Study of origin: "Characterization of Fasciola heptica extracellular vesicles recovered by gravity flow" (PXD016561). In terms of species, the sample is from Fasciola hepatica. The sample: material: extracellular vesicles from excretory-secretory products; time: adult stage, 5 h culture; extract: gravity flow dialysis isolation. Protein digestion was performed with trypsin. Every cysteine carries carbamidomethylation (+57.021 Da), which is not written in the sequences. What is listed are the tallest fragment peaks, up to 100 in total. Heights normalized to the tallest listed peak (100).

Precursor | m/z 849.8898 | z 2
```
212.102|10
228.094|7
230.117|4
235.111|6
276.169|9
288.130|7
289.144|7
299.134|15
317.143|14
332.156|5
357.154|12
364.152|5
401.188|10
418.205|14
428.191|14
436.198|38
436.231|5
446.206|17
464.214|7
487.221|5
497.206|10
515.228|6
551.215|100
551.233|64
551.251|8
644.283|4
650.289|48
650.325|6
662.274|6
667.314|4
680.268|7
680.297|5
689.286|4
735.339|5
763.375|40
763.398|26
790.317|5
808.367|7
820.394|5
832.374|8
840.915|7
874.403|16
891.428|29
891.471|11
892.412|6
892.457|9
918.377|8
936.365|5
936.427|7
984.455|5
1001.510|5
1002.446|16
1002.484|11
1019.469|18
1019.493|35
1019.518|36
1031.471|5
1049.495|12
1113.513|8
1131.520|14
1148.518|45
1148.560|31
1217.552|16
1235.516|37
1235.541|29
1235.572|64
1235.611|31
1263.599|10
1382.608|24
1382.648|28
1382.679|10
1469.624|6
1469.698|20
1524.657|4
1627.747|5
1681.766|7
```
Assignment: ASASFSEQQLVDCTR (99%)
Monoisotopic mass: 1697.7679 Da
Precursor error: -1.7 ppm
Cleavages seen: 13 of 14
Peak identities: 212.102 b3-H2O | 230.117 b3 | 235.111 int. SF | 276.169 y2 | 299.134 b4-H2O | 317.143 b4 | 364.152 int. FSE | 436.198 y3 | 446.206 b5-H2O | 464.214 b5 | 551.233 y4 | 551.251 b6 | 650.289 y5 | 662.274 b7-H2O | 680.297 b7 | 735.339 y12++ | 763.375 y6 | 874.403 y7-NH3 | 891.428 y7 | 918.377 b9-H2O | 1002.484 y8-NH3 | 1019.493 y8 | 1031.471 b10-H2O | 1049.495 b10 | 1131.520 b11-NH3 | 1148.518 y9 | 1148.560 b11 | 1217.552 y10-H2O | 1235.572 y10 | 1263.599 b12 | 1382.648 y11 | 1469.698 y12 | 1524.657 b14 | 1627.747 y14